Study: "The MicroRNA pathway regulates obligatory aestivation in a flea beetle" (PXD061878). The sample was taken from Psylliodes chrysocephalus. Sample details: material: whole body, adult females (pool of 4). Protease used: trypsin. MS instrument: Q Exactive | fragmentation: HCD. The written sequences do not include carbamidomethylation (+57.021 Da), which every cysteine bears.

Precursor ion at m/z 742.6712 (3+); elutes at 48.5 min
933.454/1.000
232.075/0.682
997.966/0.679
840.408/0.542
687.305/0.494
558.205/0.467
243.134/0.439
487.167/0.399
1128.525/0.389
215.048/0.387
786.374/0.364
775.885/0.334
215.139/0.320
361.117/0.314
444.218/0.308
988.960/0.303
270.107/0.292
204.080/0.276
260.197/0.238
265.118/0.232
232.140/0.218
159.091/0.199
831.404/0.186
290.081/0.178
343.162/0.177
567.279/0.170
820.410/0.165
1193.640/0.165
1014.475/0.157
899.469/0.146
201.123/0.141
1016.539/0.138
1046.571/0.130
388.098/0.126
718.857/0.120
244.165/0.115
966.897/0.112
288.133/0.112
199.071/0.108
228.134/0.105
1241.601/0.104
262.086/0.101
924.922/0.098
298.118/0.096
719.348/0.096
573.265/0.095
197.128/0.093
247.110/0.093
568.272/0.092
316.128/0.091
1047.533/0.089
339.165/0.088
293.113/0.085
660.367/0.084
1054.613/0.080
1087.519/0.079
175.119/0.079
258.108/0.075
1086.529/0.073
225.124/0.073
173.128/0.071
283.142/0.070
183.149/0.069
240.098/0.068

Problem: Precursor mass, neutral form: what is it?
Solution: Mass (neutral) 2224.992 Da, computed as (m/z − 1.00728) × 3.

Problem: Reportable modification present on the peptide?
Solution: No reportable modification.

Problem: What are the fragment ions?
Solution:
y2	260.20
y5	660.37
y6	820.41
y8	1046.57
y9	1193.64
y11²⁺	718.86
y12²⁺	775.89
y13²⁺	840.41
y14²⁺	933.45
y15²⁺	997.97
b2	232.08
b3	361.12
y13-H2O²⁺	831.40
y14-NH3²⁺	924.92
y15-H2O²⁺	988.96
a2	204.08
int(EL-CO)	215.14
int(EL-H2O)	225.12
int(EL)	243.13
int(CE-CO)	262.09
int(EW-CO)	288.13
int(CE)	290.08
int(EW-H2O)	298.12
int(EW)	316.13
imm W	159.09

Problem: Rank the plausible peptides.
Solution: ACEWENNEFILCRDELK (0.99)

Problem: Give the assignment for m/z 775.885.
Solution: mz=775.885; ion=y12²⁺; description=the last 12 residues (NNEFILCRDELK), charge 2+